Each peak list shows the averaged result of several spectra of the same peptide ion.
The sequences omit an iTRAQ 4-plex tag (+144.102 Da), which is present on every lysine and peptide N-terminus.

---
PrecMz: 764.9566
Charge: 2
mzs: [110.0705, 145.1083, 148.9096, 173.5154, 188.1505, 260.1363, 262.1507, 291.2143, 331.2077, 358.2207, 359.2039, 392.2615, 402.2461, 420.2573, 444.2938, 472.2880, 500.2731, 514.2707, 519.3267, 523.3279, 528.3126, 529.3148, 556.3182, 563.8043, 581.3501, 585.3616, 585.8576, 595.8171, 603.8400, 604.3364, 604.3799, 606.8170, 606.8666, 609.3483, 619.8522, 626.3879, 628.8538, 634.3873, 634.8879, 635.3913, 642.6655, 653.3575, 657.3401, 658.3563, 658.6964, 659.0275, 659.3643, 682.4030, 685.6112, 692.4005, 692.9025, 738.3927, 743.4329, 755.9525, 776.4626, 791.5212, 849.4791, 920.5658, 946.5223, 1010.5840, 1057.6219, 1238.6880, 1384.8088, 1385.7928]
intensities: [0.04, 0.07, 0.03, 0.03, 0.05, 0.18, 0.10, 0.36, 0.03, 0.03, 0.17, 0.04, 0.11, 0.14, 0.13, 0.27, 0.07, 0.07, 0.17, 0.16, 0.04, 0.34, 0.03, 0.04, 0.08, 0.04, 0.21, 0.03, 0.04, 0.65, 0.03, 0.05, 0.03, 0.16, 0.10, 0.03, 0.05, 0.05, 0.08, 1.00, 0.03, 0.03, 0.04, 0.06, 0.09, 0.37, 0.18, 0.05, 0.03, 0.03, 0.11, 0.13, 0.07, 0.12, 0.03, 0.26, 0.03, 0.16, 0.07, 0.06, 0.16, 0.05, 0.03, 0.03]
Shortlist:
1) DVLHEKVEK (0.99)
Explained intensity: 60%
Backbone bonds with an ion: 8 of 8
Ions assigned: imm. H 110.0705; whole tag 145.1083; b1 260.1363; y1 291.2143; a2 331.2077; b2 359.2039; y2-H2O 402.2461; y2 420.2573; a3 444.2938; b3 472.2880; y3 519.3267; y6++ 529.3148; a4 581.3501; y7++ 585.8576; b4 609.3483; b8++ 619.8522; y8-H2O++ 626.3879; y8++ 635.3913; b5 738.3927; parent-H2O++ 755.9525; y4 791.5212; y5 920.5658; b6 1010.5840; y6 1057.6219; b8 1238.6880

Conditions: Source organism: Plasmodium falciparum. Fragmented using HCD.